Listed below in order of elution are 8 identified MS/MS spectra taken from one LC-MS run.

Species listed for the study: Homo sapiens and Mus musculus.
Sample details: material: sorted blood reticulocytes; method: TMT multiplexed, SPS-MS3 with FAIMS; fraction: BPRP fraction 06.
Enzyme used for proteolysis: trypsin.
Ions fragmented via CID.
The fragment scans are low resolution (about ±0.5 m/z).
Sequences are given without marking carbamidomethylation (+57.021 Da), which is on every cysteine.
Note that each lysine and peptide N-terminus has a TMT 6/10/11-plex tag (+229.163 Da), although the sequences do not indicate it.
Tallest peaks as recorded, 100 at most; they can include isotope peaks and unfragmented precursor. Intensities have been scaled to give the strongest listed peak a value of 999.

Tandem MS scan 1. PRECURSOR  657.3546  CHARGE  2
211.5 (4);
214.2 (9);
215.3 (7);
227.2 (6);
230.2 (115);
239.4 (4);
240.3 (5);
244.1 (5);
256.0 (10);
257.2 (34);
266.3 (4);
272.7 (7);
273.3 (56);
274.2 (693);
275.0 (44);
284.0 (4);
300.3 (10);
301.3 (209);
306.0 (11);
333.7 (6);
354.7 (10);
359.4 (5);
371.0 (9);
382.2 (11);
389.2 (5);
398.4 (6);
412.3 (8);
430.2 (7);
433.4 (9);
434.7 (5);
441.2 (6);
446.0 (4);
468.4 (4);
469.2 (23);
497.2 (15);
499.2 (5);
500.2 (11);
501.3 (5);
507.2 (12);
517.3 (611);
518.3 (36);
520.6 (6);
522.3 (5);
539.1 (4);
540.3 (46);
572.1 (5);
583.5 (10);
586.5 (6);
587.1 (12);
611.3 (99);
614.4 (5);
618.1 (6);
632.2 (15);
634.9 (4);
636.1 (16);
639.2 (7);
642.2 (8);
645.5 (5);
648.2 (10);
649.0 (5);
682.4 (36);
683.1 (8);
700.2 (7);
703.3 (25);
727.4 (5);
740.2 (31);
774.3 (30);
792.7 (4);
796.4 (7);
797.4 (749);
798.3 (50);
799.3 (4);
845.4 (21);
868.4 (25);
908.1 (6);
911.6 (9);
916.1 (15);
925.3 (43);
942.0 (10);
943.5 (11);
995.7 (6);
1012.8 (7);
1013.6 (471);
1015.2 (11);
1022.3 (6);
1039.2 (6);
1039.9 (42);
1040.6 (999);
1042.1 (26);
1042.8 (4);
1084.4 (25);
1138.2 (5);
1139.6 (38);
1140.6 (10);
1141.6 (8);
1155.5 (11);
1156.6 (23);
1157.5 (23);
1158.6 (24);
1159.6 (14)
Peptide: APAAAADAGDVR
How sure: confident
Marked peaks: 257.2 y2-NH3, 273.3 a1, 274.2 y2, 301.3 b1, 469.2 b3, 517.3 y5, 518.3 y5 iso1, 540.3 b4, 611.3 b5, 682.4 b6, 703.3 y7, 774.3 y8, 797.4 b7, 798.3 b7 iso1, 845.4 y9, 868.4 b8, 925.3 b9, 1013.6 y11, 1040.6 b10, 1139.6 b11, 1140.6 b11 iso1

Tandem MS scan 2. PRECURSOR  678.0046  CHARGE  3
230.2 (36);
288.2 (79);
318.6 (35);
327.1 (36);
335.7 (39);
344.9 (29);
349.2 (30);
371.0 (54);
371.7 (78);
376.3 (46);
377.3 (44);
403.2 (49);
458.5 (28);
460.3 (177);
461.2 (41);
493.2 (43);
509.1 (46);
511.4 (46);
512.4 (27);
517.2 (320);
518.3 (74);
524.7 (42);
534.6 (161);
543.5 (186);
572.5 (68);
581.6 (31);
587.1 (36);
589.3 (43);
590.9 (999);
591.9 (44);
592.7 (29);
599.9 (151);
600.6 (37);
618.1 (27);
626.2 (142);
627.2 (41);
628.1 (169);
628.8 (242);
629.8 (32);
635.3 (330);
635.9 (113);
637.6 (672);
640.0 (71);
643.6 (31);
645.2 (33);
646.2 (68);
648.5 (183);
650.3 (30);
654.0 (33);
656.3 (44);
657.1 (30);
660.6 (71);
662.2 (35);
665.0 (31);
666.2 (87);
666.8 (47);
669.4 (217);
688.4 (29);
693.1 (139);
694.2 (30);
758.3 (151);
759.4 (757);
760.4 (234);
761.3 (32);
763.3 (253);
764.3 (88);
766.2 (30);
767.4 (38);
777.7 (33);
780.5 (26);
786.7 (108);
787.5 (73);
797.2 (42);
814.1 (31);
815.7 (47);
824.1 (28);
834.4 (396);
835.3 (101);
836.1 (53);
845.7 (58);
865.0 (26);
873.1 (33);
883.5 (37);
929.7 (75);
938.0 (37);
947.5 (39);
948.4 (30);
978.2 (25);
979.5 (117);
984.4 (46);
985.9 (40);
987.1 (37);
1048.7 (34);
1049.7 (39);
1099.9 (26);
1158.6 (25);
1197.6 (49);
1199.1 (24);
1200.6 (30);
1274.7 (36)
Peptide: DNQTAPQTLADMGGDLR
How sure: confident
Marked peaks: 288.2 y2, 403.2 y3, 460.3 y4, 461.2 y4 iso1, 517.2 y5, 518.3 y5 iso1, 524.7 y10++, 534.6 b8-H2O++, 543.5 b8++, 590.9 b9-H2O++, 599.9 b9++, 628.8 y12-NH3++ or y12-H2O++, 635.3 b10++, 637.6 y12++, 648.5 y6, 688.4 b4, 693.1 b11++, 758.3 b12++, 759.4 b5, 760.4 b5 iso1, 763.3 y7, 764.3 y7 iso1, 834.4 y8, 835.3 y8 iso1, 947.5 y9, 948.4 y9 iso1, 984.4 b7

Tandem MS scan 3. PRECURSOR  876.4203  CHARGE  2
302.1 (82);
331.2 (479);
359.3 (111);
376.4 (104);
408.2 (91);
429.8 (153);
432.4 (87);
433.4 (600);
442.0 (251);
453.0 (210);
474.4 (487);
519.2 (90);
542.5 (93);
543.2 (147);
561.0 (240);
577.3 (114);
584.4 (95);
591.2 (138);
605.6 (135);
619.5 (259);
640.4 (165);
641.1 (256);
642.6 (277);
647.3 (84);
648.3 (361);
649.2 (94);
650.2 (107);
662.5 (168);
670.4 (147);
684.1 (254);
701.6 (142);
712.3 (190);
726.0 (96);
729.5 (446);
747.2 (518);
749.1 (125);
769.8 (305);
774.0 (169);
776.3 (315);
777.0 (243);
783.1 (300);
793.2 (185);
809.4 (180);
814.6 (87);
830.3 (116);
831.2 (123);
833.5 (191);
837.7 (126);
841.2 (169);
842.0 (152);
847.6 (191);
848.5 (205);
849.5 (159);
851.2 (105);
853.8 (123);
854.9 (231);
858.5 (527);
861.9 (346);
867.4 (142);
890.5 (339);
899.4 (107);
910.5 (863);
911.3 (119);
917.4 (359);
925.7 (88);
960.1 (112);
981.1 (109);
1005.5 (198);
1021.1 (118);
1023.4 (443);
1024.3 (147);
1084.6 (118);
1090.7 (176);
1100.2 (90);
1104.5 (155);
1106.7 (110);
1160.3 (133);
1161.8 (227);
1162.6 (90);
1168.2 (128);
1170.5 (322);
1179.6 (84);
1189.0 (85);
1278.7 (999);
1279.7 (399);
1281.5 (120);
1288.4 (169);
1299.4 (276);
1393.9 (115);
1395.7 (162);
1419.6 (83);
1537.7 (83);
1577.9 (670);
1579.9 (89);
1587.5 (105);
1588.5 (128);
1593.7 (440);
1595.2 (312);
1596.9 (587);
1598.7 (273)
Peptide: EDSSVYIFEYDR
How sure: confident
Marked peaks: 331.2 a1, 359.3 b1, 453.0 y3, 474.4 b2, 543.2 b3-H2O, 648.3 b4, 649.2 b4 iso1, 712.3 y5-NH3, 729.5 y5, 747.2 b5, 867.4 parent-H2O++, 910.5 b6, 1005.5 y7, 1023.4 b7, 1024.3 b7 iso1, 1104.5 y8, 1170.5 b8, 1278.7 y10, 1279.7 y10 iso1, 1577.9 b11

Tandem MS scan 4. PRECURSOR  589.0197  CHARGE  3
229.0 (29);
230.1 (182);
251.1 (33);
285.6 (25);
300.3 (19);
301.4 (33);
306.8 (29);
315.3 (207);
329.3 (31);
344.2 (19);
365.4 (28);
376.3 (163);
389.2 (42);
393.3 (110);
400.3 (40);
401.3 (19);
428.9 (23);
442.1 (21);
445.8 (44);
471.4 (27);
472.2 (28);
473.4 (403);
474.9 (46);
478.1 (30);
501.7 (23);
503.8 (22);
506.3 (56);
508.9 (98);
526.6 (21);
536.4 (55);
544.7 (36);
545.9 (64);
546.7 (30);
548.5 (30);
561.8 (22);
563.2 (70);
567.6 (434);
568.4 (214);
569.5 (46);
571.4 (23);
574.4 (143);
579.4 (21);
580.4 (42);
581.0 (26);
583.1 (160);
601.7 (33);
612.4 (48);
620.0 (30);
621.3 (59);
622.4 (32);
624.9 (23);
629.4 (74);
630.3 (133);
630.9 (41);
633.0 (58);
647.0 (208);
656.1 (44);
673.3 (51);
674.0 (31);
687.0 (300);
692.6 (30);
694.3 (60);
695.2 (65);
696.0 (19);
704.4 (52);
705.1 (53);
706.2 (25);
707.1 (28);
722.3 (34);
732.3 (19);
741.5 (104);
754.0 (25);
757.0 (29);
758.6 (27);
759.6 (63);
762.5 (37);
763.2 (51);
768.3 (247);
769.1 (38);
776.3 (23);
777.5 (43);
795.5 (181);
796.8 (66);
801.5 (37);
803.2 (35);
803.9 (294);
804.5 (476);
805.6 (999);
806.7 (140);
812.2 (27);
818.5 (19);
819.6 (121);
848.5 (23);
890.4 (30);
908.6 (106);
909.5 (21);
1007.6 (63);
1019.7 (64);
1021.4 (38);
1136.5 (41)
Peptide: YLGMTLVERPK
How sure: confident
Marked peaks: 315.3 y3++, 376.3 y1, 393.3 b1, 473.4 y2, 506.3 b2, 536.4 y7++, 583.1 parent-H2O+++, 629.4 y3, 630.3 y9++, 647.0 b9++, 687.0 y10++, 694.3 b4, 741.5 y4-NH3, 758.6 y4, 795.5 b5, 908.6 b6, 909.5 b6 iso1, 1007.6 b7

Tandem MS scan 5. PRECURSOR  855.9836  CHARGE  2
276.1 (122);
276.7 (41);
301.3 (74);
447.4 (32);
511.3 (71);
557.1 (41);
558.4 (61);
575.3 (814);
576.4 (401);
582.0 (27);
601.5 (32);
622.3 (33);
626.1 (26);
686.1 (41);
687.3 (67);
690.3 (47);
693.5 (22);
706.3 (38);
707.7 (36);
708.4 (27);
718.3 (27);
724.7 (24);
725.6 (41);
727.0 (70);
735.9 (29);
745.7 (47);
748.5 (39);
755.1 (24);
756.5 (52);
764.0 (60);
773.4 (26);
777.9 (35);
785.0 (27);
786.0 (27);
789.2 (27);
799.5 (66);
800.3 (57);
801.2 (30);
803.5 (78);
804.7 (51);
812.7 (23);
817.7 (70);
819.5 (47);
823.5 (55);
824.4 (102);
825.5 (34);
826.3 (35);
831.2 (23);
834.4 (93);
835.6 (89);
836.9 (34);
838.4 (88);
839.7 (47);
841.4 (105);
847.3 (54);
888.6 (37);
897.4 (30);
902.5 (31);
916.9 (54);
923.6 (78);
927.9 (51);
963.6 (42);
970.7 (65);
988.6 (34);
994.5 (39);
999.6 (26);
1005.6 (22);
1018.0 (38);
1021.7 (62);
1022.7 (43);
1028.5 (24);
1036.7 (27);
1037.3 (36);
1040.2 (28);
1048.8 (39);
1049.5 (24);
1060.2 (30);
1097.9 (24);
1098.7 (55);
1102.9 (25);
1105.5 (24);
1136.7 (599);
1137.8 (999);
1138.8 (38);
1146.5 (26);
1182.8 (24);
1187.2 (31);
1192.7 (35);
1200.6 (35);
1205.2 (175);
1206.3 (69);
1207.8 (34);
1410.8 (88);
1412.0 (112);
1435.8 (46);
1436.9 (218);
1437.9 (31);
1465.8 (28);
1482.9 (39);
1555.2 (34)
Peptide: APIVNVVVDPSDTR
How sure: confident
Marked peaks: 276.1 y2, 301.3 b1, 511.3 b3, 575.3 y5, 576.4 y5 iso1, 690.3 y6, 823.5 b6, 888.6 y8, 1021.7 b8, 1022.7 b8 iso1, 1136.7 b9, 1200.6 y11, 1410.8 y13, 1435.8 b12

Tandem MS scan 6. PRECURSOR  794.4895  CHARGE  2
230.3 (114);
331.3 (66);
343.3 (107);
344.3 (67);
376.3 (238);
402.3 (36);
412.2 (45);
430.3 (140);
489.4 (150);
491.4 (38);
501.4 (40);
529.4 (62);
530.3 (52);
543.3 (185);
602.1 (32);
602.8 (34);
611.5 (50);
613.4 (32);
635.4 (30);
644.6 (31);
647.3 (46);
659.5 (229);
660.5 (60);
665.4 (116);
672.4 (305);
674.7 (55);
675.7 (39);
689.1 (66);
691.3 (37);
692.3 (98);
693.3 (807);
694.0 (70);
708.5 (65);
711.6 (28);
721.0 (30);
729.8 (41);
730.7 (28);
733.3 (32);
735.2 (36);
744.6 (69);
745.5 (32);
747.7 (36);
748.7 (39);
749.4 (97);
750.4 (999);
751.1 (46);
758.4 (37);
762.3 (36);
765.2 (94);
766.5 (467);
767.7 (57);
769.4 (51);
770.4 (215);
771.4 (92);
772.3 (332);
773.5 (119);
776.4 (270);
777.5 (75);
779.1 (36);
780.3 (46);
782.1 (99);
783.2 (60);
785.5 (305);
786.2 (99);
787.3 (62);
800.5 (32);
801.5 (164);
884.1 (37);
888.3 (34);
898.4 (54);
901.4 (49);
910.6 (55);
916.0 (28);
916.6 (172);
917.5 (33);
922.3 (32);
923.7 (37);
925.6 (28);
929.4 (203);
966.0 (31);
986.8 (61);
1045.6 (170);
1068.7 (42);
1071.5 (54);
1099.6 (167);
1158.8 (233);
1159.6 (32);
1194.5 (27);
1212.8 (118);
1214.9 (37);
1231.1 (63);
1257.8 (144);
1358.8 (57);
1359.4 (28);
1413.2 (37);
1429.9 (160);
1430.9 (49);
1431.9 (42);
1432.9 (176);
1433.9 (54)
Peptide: TVLEEQGLLK
How sure: confident
Marked peaks: 331.3 b1, 376.3 y1, 402.3 a2, 412.2 b2-H2O, 430.3 b2, 489.4 y2, 543.3 b3, 659.5 y4, 660.5 y4 iso1, 672.4 b4, 785.5 parent-H2O++, 801.5 b5, 916.6 y6, 917.5 y6 iso1, 929.4 b6, 1045.6 y7, 1099.6 b8, 1158.8 y8, 1159.6 y8 iso1, 1212.8 b9, 1257.8 y9

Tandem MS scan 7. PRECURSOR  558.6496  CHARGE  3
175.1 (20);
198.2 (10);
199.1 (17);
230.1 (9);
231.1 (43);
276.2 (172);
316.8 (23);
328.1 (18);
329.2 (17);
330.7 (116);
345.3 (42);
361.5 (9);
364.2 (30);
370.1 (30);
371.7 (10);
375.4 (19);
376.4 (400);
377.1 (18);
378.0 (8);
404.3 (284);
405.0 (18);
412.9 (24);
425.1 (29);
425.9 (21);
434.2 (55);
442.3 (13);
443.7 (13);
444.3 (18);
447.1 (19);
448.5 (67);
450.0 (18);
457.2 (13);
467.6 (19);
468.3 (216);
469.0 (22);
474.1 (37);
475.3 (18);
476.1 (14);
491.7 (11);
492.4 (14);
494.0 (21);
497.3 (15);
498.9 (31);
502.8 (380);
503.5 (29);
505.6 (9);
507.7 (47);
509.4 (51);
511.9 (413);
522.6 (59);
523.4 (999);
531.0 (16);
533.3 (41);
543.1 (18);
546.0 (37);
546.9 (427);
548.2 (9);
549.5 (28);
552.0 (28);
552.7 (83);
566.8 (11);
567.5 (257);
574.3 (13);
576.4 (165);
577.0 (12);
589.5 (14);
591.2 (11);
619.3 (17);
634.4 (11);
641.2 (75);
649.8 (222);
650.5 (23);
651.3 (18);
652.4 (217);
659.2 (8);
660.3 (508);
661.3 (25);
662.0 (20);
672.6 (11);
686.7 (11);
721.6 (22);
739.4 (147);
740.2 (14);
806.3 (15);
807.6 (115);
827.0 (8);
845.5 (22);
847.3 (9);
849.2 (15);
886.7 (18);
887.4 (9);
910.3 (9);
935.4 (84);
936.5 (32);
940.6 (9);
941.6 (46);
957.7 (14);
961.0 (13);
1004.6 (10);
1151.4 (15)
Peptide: AM[Oxidation]IVFQSEFK
How sure: confident
Marked peaks: 330.7 b4++, 376.4 y1, 404.3 b5++, 434.2 y5++, 448.5 b2, 468.3 b6++, 498.9 y6-H2O++, 502.8 b7-H2O++, 507.7 y6++, 511.9 b7++, 523.4 y2, 533.3 a3, 552.7 parent-H2O+++, 567.5 b8-H2O++, 576.4 b8++, 649.8 b9++, 652.4 y3, 660.3 b4, 661.3 b4 iso1, 739.4 y4, 740.2 y4 iso1, 807.6 b5, 935.4 b6, 936.5 b6 iso1

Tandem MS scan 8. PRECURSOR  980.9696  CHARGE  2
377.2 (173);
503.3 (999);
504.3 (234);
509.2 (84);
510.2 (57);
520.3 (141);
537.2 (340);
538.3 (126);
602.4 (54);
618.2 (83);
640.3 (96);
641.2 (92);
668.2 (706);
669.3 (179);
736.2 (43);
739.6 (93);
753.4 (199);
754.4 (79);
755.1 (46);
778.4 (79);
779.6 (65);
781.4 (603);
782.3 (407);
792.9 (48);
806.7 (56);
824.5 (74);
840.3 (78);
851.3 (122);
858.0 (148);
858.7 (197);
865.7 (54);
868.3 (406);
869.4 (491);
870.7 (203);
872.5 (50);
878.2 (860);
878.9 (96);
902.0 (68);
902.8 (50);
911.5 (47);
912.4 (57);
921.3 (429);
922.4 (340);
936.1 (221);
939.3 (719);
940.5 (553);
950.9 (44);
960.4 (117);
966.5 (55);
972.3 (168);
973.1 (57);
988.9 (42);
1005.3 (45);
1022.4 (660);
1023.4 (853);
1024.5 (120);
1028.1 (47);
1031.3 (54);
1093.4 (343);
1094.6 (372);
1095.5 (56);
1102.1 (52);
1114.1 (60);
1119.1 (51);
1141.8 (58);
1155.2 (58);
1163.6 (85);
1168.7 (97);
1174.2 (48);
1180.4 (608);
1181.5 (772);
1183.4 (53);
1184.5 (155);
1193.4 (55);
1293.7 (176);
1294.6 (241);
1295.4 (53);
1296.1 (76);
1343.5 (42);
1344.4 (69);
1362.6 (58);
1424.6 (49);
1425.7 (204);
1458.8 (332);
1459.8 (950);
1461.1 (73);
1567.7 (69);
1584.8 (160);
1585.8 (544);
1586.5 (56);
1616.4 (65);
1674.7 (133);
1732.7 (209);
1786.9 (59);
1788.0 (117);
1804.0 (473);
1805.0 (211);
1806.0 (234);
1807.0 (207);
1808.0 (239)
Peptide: FCMISAPFCDSQLR
How sure: confident
Marked peaks: 377.2 b1, 503.3 y4, 504.3 y4 iso1, 509.2 a2, 537.2 b2, 538.3 b2 iso1, 618.2 y5, 640.3 a3, 668.2 b3, 669.3 b3 iso1, 753.4 a4, 778.4 y6, 781.4 b4, 792.9 y13++, 840.3 a5, 868.3 b5, 911.5 a6, 921.3 b6-H2O, 939.3 b6, 940.5 b6 iso1, 1005.3 y8-NH3, 1022.4 y8, 1093.4 y9, 1180.4 y10, 1183.4 b8, 1293.7 y11, 1343.5 b9, 1424.6 y12, 1567.7 y13-NH3, 1584.8 y13, 1786.9 b13